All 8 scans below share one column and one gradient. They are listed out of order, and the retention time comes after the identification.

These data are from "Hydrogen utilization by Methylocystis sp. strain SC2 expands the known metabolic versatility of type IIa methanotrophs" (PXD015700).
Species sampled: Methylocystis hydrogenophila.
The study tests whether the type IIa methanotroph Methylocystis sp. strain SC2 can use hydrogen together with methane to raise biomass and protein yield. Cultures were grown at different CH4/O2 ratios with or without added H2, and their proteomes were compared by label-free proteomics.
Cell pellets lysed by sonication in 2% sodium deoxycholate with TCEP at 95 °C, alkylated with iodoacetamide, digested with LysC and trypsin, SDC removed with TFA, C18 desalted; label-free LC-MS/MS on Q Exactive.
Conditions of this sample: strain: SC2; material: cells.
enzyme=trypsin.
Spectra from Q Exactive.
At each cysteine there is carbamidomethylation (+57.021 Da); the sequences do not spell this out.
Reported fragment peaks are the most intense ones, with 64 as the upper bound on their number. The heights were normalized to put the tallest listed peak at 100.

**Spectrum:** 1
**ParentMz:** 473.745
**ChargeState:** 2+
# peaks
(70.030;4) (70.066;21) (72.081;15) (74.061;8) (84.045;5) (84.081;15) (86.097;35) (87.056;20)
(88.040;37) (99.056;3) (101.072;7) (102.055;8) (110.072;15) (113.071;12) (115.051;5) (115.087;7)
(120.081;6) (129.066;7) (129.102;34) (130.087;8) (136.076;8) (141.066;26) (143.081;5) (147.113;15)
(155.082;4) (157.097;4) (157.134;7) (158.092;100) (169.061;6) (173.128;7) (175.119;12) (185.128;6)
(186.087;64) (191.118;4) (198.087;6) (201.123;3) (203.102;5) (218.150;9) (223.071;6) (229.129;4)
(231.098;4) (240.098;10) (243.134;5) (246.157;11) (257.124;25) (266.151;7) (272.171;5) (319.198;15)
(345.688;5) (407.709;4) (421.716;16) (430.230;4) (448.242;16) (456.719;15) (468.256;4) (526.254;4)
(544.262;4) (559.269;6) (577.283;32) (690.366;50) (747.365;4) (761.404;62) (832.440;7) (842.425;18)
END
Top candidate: NAALEETAK [0.99]
Fragment annotation: [(147.11, "y1 +K"), (218.15, "y2 +A"), (319.20, "y3 +T"), (448.24, "y4 +E"), (577.28, "y5 +E"), (690.37, "y6 +L"), (345.69, "y6++"), (761.40, "y7 +A"), (832.44, "y8 +A"), (186.09, "b2 +NA"), (257.12, "b3 +A"), (129.10, "y1-H2O"), (130.09, "y1-NH3"), (201.12, "y2-NH3"), (430.23, "y4-H2O"), (559.27, "y5-H2O"), (169.06, "b2-NH3"), (240.10, "b3-NH3"), (87.06, "a1"), (158.09, "a2"), (229.13, "a3"), (115.09, "internal AA-CO"), (143.08, "internal AA"), (157.13, "internal AL-CO"), (185.13, "internal AL"), (203.10, "internal ET-CO"), (231.10, "internal ET"), (243.13, "internal LE"), (74.06, "imm T"), (84.05, "imm E-H2O"), (84.08, "imm K-NH3"), (86.10, "imm L/I"), (102.06, "imm E")]
Recorded at 17.5 min

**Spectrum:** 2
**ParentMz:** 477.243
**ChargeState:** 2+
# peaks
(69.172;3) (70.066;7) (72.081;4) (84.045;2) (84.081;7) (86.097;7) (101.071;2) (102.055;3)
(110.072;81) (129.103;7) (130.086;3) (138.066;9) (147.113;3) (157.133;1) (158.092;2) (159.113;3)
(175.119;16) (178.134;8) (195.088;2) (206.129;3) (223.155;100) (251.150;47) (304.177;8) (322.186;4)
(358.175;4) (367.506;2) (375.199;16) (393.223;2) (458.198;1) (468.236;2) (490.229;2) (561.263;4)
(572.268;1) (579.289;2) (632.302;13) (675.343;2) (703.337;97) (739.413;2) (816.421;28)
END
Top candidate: HIAAADAER [0.99]
Fragment annotation: [(175.12, "y1 +R"), (375.20, "y3 +AE"), (490.23, "y4 +D"), (561.26, "y5 +A"), (632.30, "y6 +A"), (703.34, "y7 +A"), (816.42, "y8 +I"), (251.15, "b2 +HI"), (322.19, "b3 +A"), (393.22, "b4 +A"), (579.29, "b6 +AD"), (158.09, "y1-NH3"), (358.18, "y3-NH3"), (304.18, "b3-H2O"), (223.16, "a2"), (468.24, "precursor-H2O++"), (84.05, "imm E-H2O"), (86.10, "imm L/I"), (102.06, "imm E"), (110.07, "imm H")]
Recorded at 10.9 min

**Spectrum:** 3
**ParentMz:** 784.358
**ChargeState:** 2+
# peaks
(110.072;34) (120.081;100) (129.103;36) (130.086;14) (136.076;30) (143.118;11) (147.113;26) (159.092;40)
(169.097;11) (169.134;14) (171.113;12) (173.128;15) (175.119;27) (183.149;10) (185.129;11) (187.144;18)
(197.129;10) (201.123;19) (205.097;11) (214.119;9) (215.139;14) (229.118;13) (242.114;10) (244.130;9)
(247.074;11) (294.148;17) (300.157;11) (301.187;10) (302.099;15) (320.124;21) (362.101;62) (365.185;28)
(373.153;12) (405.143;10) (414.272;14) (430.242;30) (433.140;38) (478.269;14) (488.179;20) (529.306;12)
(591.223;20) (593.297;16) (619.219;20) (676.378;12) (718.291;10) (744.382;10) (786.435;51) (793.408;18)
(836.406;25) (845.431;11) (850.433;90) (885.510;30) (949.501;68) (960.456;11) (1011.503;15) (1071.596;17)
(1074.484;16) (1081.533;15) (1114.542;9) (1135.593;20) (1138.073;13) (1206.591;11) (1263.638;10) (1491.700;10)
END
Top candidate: MDDAWVGSIDIAM[Oxidation]K [0.99]
Fragment annotation: [(147.11, "y1 +K"), (294.15, "y2 +M[Oxidation]"), (365.19, "y3 +A"), (478.27, "y4 +I"), (593.30, "y5 +D"), (793.41, "y7 +SI"), (850.43, "y8 +G"), (949.50, "y9 +V"), (247.07, "b2 +MD"), (362.10, "b3 +D"), (433.14, "b4 +A"), (619.22, "b5 +W"), (718.29, "b6 +V"), (129.10, "y1-H2O"), (130.09, "y1-NH3"), (301.19, "y3-CH4SO"), (414.27, "y4-CH4SO"), (786.44, "y8-CH4SO"), (885.51, "y9-CH4SO"), (405.14, "a4"), (591.22, "a5"), (244.13, "internal VGS"), (300.16, "internal DIA"), (302.10, "internal DDA"), (373.15, "internal DAW"), (488.18, "internal DDAW"), (159.09, "imm W")]
Recorded at 79.4 min

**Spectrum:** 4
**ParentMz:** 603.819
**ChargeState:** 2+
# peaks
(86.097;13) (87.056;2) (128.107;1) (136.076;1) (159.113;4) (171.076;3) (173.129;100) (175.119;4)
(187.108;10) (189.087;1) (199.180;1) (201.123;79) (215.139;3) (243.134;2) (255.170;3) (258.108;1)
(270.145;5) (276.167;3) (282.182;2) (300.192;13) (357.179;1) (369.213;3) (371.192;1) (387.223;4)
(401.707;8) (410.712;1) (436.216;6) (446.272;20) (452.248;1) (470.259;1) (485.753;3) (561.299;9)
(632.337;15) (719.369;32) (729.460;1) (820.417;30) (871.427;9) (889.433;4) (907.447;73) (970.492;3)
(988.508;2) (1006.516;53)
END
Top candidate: SIVSTSADGLTR [0.99]
Fragment annotation: [(175.12, "y1 +R"), (276.17, "y2 +T"), (446.27, "y4 +GL"), (561.30, "y5 +D"), (632.34, "y6 +A"), (719.37, "y7 +S"), (820.42, "y8 +T"), (410.71, "y8++"), (907.45, "y9 +S"), (1006.52, "y10 +V"), (201.12, "b2 +SI"), (300.19, "b3 +V"), (387.22, "b4 +S"), (401.71, "y8-H2O++"), (889.43, "y9-H2O"), (988.51, "y10-H2O"), (282.18, "b3-H2O"), (369.21, "b4-H2O"), (470.26, "b5-H2O"), (173.13, "a2"), (159.11, "internal VS-CO"), (171.08, "internal ST-H2O"), (187.11, "internal VS"), (189.09, "internal ST"), (215.14, "internal LT"), (357.18, "internal ADGL"), (86.10, "imm L/I")]
Recorded at 44.8 min

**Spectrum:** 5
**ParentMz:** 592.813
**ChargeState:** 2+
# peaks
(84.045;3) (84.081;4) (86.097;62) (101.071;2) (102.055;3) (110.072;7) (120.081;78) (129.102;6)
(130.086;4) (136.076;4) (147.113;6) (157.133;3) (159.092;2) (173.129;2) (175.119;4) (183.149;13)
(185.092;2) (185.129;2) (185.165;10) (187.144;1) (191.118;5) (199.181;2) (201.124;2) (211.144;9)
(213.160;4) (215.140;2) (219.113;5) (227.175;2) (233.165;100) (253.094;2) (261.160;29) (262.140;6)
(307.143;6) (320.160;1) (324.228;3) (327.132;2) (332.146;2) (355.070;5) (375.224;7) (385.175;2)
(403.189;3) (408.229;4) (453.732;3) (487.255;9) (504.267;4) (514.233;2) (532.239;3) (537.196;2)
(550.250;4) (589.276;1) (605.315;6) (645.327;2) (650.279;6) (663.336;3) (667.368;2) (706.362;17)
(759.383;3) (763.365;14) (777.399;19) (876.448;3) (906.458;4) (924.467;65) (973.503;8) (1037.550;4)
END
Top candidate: FIFATTEIDK [0.99]
Fragment annotation: [(147.11, "y1 +K"), (262.14, "y2 +D"), (375.22, "y3 +I"), (504.27, "y4 +E"), (605.32, "y5 +T"), (706.36, "y6 +T"), (777.40, "y7 +A"), (924.47, "y8 +F"), (1037.55, "y9 +I"), (261.16, "b2 +FI"), (408.23, "b3 +F"), (129.10, "y1-H2O"), (130.09, "y1-NH3"), (759.38, "y7-H2O"), (906.46, "y8-H2O"), (453.73, "y8-H2O++"), (233.17, "a2"), (191.12, "internal FA-CO"), (219.11, "internal FA"), (320.16, "internal FAT"), (332.15, "internal TTE"), (84.05, "imm E-H2O"), (84.08, "imm K-NH3"), (86.10, "imm L/I"), (102.06, "imm E"), (120.08, "imm F")]
Likely interfering peptide: VIPIIIDDCK, charge 2, m/z 593.33; its peaks: b2 213.16, y2 307.14, y4 537.20, y5 650.28, y6 763.37, y7 876.45, y8 973.50
Recorded at 72.4 min

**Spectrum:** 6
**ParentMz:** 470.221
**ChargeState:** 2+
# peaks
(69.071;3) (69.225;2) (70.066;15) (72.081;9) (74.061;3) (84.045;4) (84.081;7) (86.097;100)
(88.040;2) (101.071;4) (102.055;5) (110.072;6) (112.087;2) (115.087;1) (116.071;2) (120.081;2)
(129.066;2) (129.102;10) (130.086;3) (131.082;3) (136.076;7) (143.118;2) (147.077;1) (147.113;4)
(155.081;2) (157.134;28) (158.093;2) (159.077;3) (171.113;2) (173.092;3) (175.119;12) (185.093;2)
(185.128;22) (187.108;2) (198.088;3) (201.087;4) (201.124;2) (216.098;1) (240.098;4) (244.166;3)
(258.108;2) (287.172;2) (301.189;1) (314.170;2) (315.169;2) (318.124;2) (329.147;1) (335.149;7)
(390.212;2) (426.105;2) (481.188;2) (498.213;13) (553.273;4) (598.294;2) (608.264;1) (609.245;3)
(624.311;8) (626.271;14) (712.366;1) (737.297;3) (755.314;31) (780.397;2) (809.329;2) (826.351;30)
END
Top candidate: IAEQYCR [0.99]
Fragment annotation: [(175.12, "y1 +R"), (335.15, "y2 +C"), (498.21, "y3 +Y"), (626.27, "y4 +Q"), (755.31, "y5 +E"), (826.35, "y6 +A"), (185.13, "b2 +IA"), (314.17, "b3 +E"), (158.09, "y1-NH3"), (318.12, "y2-NH3"), (481.19, "y3-NH3"), (608.26, "y4-H2O"), (609.25, "y4-NH3"), (737.30, "y5-H2O"), (809.33, "y6-NH3"), (157.13, "a2"), (173.09, "internal AE-CO"), (201.09, "internal AE"), (240.10, "internal EQ-H2O"), (258.11, "internal EQ"), (329.15, "internal AEQ"), (84.05, "imm E-H2O"), (86.10, "imm L/I"), (101.07, "imm Q"), (102.06, "imm E"), (112.09, "imm R-NH3"), (136.08, "imm Y")]
Recorded at 18.6 min

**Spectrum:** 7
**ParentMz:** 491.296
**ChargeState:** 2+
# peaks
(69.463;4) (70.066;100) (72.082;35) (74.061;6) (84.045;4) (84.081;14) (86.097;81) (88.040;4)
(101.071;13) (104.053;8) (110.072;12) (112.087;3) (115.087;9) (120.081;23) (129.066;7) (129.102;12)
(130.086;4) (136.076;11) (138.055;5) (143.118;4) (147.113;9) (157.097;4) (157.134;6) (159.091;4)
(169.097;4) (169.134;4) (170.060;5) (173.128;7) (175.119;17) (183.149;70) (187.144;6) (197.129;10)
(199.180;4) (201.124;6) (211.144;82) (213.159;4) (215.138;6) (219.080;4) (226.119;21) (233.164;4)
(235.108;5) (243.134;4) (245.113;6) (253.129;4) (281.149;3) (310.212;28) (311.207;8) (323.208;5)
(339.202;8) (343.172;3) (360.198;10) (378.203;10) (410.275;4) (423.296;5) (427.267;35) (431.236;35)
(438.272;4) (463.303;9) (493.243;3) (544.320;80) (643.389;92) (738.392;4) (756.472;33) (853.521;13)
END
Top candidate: GAPLVLANAR [0.99]
Fragment annotation: [(175.12, "y1 +R"), (360.20, "y3 +NA"), (431.24, "y4 +A"), (544.32, "y5 +L"), (643.39, "y6 +V"), (756.47, "y7 +L"), (853.52, "y8 +P"), (427.27, "y8++"), (129.07, "b2 +GA"), (226.12, "b3 +P"), (339.20, "b4 +L"), (438.27, "b5 +V"), (343.17, "y3-NH3"), (101.07, "a2"), (311.21, "a4"), (410.28, "a5"), (169.10, "internal AP"), (183.15, "internal PL-CO"), (211.14, "internal PL"), (213.16, "internal LV"), (310.21, "internal PLV"), (423.30, "internal PLVL"), (70.07, "imm P"), (72.08, "imm V"), (86.10, "imm L/I"), (112.09, "imm R-NH3")]
Recorded at 49.0 min

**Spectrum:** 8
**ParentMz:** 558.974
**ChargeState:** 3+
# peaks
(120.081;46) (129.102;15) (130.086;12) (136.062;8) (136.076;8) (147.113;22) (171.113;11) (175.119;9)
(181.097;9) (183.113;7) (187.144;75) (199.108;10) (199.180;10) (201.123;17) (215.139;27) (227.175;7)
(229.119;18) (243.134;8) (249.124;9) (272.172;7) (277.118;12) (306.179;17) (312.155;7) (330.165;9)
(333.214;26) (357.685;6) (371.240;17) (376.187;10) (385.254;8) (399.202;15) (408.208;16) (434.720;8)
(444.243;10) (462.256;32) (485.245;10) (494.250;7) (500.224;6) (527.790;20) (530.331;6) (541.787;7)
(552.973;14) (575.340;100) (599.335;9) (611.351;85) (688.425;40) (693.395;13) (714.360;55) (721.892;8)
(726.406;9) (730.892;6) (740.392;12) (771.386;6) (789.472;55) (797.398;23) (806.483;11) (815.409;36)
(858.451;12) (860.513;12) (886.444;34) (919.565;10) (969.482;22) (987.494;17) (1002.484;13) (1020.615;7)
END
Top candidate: TLRPMDTATIIESVK [0.99]
Fragment annotation: [(147.11, "y1 +K"), (333.21, "y3 +SV"), (462.26, "y4 +E"), (575.34, "y5 +I"), (688.43, "y6 +I"), (789.47, "y7 +T"), (860.51, "y8 +A"), (730.89, "y13++"), (215.14, "b2 +TL"), (371.24, "b3 +R"), (599.34, "b5 +PM"), (714.36, "b6 +D"), (357.69, "b6++"), (815.41, "b7 +T"), (408.21, "b7++"), (886.44, "b8 +A"), (987.49, "b9 +T"), (494.25, "b9++"), (129.10, "y1-H2O"), (130.09, "y1-NH3"), (444.24, "y4-H2O"), (721.89, "y13-H2O++"), (797.40, "b7-H2O"), (399.20, "b7-H2O++"), (434.72, "b8-H2O++"), (969.48, "b9-H2O"), (485.25, "b9-H2O++"), (541.79, "b10-H2O++"), (187.14, "a2"), (858.45, "a8"), (552.97, "precursor-H2O+++"), (199.18, "internal II-CO"), (227.18, "internal II"), (243.13, "internal IE"), (312.16, "internal IES-H2O"), (330.17, "internal IES")]
Likely interfering peptide: LDFEPELPR, charge 2, m/z 558.29; its peaks: y1 175.12, b2 229.12, y2 272.17, b3 376.19, y3 385.25, y5 611.35, y6 740.39, y8 1002.48
Recorded at 72.8 min